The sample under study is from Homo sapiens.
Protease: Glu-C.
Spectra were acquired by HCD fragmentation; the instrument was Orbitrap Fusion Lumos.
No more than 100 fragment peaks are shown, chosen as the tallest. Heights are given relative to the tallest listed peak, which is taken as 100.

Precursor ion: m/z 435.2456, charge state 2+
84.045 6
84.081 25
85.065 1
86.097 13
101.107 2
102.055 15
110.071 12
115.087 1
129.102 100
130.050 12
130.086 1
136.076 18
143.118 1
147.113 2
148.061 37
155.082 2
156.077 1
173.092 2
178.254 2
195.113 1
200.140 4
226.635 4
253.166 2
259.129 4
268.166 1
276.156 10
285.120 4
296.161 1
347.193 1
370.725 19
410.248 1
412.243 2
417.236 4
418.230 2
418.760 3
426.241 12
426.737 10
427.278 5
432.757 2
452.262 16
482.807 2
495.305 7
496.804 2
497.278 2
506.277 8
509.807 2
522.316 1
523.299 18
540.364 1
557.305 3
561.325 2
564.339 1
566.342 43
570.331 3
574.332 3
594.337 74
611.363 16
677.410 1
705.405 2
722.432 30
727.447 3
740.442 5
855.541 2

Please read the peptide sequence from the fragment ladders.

The neutral mass of the precursor (m/z 435.2456, 2+) is 868.477 Da.

The y series goes from the C-terminus, and its starting value is water plus a proton (19.018):
y1 148.061: +129.043 = E
y2 276.156: +128.095 = K
y3 347.193: +71.037 = A
y4 418.230: +71.037 = A
y5 574.332: +156.102 = R
Whole peptide (MH+) minus the last y ion: 295.15 = a gap of unknown composition

The b ladder begins at 1.007 (a proton) and is read from the N-terminus:
b ion 296.161: +295.154 = a gap of unknown composition
b ion 452.262: +156.101 = R
b ion 523.299: +71.037 = A
b ion 594.337: +71.038 = A
b ion 722.432: +128.095 = K
End of the b ladder to MH+ - H2O: 129.04 = E

Sequence with mass gaps: <gap 295.154>RAAKE.

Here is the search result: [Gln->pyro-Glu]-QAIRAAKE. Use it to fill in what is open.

295.154 Da is [Gln->pyro-Glu]-QAI, whose residues add up to 295.153.
Peptide mass: 868.477 Da (calculated).

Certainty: confident, 99%
Peak annotations: 84.045: a1 | 84.081: immonium K-17 | 86.097: immonium L/I | 101.107: immonium K | 102.055: immonium E | 130.050: y1-18 | 148.061: y1 | 155.082: a2 | 200.140: AK internal | 226.635: b4^2 | 259.129: y2-17 | 268.166: a3 | 276.156: y2 | 296.161: b3 | 347.193: y3 | 370.725: y7-18^2 | 418.230: y4 | 426.241: precursor-18^2 | 426.737: precursor-17^2 | 427.278: RAAK internal | 452.262: b4 | 495.305: a5 | 506.277: b5-17 | 523.299: b5 | 557.305: y5-17 | 566.342: a6 | 574.332: y5 | 594.337: b6 | 705.405: b7-17 | 722.432: b7 | 740.442: y7-18